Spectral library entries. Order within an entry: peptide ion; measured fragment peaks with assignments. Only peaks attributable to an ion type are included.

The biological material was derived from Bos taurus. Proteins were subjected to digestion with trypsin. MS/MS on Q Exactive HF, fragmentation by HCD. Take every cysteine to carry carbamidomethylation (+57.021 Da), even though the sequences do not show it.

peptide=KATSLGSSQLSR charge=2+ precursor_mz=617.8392
158.092 4 y1-NH3
171.076 19 internal TS-H2O
172.144 4 a2
175.118 27 y1
182.128 9 b2-H2O
183.112 11 b2-NH3
189.087 7 internal TS
200.139 24 b2
262.150 5 y2
284.162 4 b3-NH3
301.186 6 b3
370.205 4 b4-H2O
473.307 8 a5
483.292 5 b5-H2O
501.306 5 b5
509.272 3 y10-H2O^2+
590.323 11 y5
608.833 23 precursor-H2O^2+
677.357 15 y6
732.391 5 b8
734.375 100 y7
847.461 38 y8
916.483 4 y9-H2O
934.492 57 y9
1017.537 10 y10-H2O
1035.539 98 y10
1088.567 6 y11-H2O
1106.576 77 y11
How sure: high, 99%

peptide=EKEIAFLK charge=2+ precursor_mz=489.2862
120.081 82 imm. F
129.102 100 y1-H2O
130.086 35 y1-NH3
147.113 77 y1
240.135 40 b2-H2O
258.145 33 b2
260.195 27 y2
369.177 13 b3-H2O
387.191 8 b3
407.265 9 y3
478.303 22 y4
591.386 9 y5
720.433 36 y6
How sure: high, 99%

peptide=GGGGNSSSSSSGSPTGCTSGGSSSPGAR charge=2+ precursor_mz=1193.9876
175.119 10 y1
229.095 4 b4
326.107 6 b5-NH3
400.230 39 y4
412.158 7 b6-H2O
413.143 8 b6-NH3
430.171 8 b6
487.263 14 y5
499.190 4 b7-H2O
500.174 7 b7-NH3
574.291 12 y6
586.219 9 b8-H2O
587.209 4 b8-NH3
661.332 5 y7
689.802 5 y15^2+
718.349 11 y8
775.370 21 y9
862.400 23 y10
963.458 19 y11
991.379 11 b13-H2O
1009.391 9 b13
1123.483 10 y12
1180.500 32 y13
1281.546 8 y14
1360.596 4 y15-H2O
1378.598 100 y15
1465.628 18 y16
1522.655 29 y17
1609.699 27 y18
1696.716 21 y19
1783.773 19 y20
1870.797 15 y21
How sure: high, 99%